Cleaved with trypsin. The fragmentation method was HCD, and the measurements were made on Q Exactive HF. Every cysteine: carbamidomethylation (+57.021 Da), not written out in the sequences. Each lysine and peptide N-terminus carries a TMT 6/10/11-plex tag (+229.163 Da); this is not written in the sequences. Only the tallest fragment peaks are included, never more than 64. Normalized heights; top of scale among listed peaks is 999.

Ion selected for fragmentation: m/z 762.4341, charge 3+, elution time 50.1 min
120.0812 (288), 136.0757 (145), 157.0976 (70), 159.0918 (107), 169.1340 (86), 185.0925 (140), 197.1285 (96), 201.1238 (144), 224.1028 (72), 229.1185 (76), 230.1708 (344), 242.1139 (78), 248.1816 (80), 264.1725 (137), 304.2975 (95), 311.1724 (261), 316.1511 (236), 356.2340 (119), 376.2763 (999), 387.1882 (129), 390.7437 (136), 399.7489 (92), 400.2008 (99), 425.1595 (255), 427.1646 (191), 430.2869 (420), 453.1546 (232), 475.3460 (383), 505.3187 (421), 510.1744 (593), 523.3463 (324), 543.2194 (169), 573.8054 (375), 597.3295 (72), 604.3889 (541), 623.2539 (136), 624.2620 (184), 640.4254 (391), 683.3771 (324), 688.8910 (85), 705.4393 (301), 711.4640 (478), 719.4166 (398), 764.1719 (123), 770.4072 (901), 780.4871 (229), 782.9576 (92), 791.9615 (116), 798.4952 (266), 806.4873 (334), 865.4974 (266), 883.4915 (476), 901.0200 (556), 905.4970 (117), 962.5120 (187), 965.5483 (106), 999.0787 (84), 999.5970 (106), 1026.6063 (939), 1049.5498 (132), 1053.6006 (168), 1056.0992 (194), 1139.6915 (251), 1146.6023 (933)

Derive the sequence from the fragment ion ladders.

The precursor ion at m/z 762.4341 carries charge 3+, so its neutral mass is 2284.280 Da.

y ladder (C-terminus first), start = water + proton (19.018):
y1 376.2763: +357.2585 = K(+229.16)
y2 505.3187: +129.0424 = E
y3 604.3889: +99.0702 = V
y4 719.4166: +115.0277 = D
y5 905.4970: +186.0804 = W
y6 962.5120: +57.0150 = G
y7 1049.5498: +87.0378 = S
y8 1146.6023: +97.0525 = P
MH+ exceeds the last y ion by 1138.69, corresponding to an unresolved gap

From a start of one proton (1.007), the b ions read from the N-terminal end:
b2 430.2869: +429.2796 = possibly L/I + S, or T + V, after taking off the terminal +229.16
b4 640.4254: +210.1385 = possibly L/I + P
b5 711.4640: +71.0386 = A
b6 798.4952: +87.0312 = S
b8 1026.6063: +228.1111 = possibly D + L/I, or E + V, or M + P
b9 1139.6915: +113.0852 = L/I

That gives <429.2796><210.1385>AS<228.1111>LPSGWDVEK; these steps do not settle the rest. Read L as L or I.

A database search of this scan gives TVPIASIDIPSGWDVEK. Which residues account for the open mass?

The gap of 429.2796 is (+229.16)-TV, calculated 429.279.
The gap of 210.1385 is PI, calculated 210.137.
The gap of 228.1111 is ID, calculated 228.111.
Its calculated mass is 2284.272 Da, and the precursor gives 2284.280.

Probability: 0.99
Assignments: y1 at 376.2763, y2 at 505.3187, y3 at 604.3889, y4 at 719.4166, y5 at 905.4970, y6 at 962.5120, y7 at 1049.5498, y8 at 1146.6023, y8²⁺ at 573.8054, b2 at 430.2869, b4 at 640.4254, b5 at 711.4640, b6 at 798.4952, b8 at 1026.6063, b9 at 1139.6915, b6-H2O at 780.4871, internal PS-CO at 157.0976, internal VP-CO at 169.1340, internal PS at 185.0925, internal VP at 197.1285, internal SI at 201.1238, internal PSG-H2O at 224.1028, internal ID at 229.1185, internal PSG at 242.1139, internal SID at 316.1511, internal ASID at 387.1882, internal PSGWD at 543.2194, internal PIASID at 597.3295, imm W at 159.0918, whole tag at 230.1708